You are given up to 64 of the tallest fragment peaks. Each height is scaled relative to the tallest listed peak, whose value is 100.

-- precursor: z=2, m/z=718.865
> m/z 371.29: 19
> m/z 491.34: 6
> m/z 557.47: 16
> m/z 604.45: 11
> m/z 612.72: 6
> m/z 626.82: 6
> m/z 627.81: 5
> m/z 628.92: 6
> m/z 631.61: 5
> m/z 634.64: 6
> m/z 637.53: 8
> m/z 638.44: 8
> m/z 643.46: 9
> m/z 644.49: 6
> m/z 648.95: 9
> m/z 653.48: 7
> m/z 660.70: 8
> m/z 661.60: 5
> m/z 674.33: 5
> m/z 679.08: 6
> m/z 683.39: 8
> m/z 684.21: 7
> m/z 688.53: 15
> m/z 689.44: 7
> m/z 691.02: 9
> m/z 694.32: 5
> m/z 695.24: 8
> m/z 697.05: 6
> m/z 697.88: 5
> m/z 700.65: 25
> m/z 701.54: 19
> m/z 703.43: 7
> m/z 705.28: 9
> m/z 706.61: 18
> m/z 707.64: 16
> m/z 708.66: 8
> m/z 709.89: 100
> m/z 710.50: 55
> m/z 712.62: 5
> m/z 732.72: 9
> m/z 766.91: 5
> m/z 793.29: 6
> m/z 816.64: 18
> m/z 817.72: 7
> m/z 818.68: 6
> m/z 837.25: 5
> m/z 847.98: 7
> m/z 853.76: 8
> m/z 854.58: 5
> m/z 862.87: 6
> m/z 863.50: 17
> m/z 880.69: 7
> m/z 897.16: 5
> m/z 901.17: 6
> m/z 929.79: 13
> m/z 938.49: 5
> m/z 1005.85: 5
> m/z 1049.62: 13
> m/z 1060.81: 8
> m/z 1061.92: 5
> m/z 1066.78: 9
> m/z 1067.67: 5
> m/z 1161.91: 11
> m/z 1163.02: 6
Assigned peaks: 371.29 (y3) | 491.34 (b4-NH3) | 557.47 (y4) | 604.45 (b5-NH3) | 688.53 (y5) | 689.44 (y5 isotope) | 709.89 (precursor-H2O++) | 816.64 (y6) | 817.72 (y6 isotope) | 863.50 (b7-NH3) | 880.69 (b7) | 929.79 (y7) | 1049.62 (b8-NH3) | 1060.81 (y8) | 1061.92 (y8 isotope) | 1066.78 (b8) | 1067.67 (b8 isotope) | 1161.91 (y9) | 1163.02 (y9 isotope)
Proposed sequence: QFTMLQMWPVR
Est. probability: 99%
Could also be: -
PTMs: none
Elemental formula: C66H101N17O15S2
Calculated monoisotopic mass: 1435.7104 Da
Backbone bonds with an ion: 7 of 10
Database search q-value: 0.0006
Precursor neutral mass: 1435.715 Da

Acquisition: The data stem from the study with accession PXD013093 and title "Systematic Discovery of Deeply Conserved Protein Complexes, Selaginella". Species of origin: Selaginella moellendorffii. Experimental condition: run type: fraction series; material: green tissue; extract: native protein extract, size exclusion chromatography; fraction: SEC fraction 04. Proteins were subjected to digestion with trypsin. Instrument used: Orbitrap Fusion Lumos. Fragment m/z values are accurate only to about 0.5.